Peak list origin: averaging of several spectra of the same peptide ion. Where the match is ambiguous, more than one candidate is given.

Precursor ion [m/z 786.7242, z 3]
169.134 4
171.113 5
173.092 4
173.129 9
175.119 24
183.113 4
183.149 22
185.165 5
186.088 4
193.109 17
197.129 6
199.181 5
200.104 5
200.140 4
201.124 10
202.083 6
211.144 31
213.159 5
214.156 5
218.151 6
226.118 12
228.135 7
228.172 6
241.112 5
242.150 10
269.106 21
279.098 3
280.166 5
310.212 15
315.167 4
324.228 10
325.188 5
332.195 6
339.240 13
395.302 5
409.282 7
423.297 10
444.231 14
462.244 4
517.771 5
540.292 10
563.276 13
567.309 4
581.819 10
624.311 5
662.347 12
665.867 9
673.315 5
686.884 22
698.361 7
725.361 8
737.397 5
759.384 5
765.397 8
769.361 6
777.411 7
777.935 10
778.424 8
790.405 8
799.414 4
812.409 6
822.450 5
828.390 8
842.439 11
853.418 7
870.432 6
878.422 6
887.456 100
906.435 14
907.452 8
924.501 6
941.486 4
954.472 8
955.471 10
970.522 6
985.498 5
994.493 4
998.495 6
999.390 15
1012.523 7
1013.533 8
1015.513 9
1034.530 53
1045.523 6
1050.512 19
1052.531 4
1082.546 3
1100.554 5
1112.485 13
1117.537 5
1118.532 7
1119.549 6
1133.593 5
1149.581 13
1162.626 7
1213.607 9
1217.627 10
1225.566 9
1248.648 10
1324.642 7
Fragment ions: 200.140 is y2-H2O, 201.124 is y2-NH3, 218.151 is y2, 241.112 is a2, 269.106 is b2, 315.167 is y3-NH3, 332.195 is y3, 517.771 is y10^2, 567.309 is y11^2, 765.397 is p-CH4SO^3, 842.439 is y9-CH4SO, 906.435 is y9, 907.452 is y9 13C, 970.522 is y10-CH4SO, 999.390 is b9, 1013.533 is y20-CH4SO^2, 1034.530 is y10, 1045.523 is y20^2, 1112.485 is b10, 1133.593 is y11, 1225.566 is b11, 1324.642 is b12
Putative peptide: HMGWTEAADLIVKGM[+15.9949]EGAINAK
Chance of being right: 90%
PTMs: oxidation on M15 | Molecular formula: C102H164N28O32S2 | Calculated monoisotopic mass: 2357.1508 Da

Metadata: The sample is from Escherichia coli. How were the ions fragmented? By HCD.